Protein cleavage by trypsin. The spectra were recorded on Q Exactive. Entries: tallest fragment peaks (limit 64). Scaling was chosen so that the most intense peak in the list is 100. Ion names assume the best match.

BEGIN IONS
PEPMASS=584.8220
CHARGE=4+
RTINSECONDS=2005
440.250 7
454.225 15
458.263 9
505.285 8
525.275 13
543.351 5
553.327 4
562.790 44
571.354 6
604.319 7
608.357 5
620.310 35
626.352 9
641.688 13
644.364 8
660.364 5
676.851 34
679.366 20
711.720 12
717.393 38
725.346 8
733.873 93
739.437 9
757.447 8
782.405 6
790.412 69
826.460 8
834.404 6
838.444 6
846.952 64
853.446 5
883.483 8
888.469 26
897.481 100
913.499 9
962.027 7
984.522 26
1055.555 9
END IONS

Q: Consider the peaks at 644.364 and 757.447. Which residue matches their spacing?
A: Here the gap is 113.083, a match for leucine or isoleucine (L/I) with its residue mass of 113.084.

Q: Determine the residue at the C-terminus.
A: Lysine [K].

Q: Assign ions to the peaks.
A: 454.225 -> y4, 525.275 -> y5 +A, 853.446 -> y8 +TQV, 505.285 -> y9++ +R, 562.790 -> y10++ +D, 620.310 -> y11++ +D, 676.851 -> y12++ +L, 733.873 -> y13++ +N, 790.412 -> y14++ +I, 846.952 -> y15++ +I, 897.481 -> y16++ +T, 717.393 -> y19+++ +LDK, 644.364 -> b6, 757.447 -> b7 +I, 725.346 -> y13-NH3++, 838.444 -> y15-NH3++, 888.469 -> y16-H2O++, 626.352 -> b6-H2O, 739.437 -> b7-H2O, 458.263 -> LDKT internal

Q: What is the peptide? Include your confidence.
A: SVLDKTIINLDDRTQVAYGSK (99%)

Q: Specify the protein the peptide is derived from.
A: Sedoheptulose-1,7-bisphosphatase, chloroplastic (At3g55800, P46283), residues 348 to 368; number of other genes with the same peptide: 1.

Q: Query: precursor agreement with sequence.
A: The calculated m/z is 584.8169, so the error is +8.8 ppm.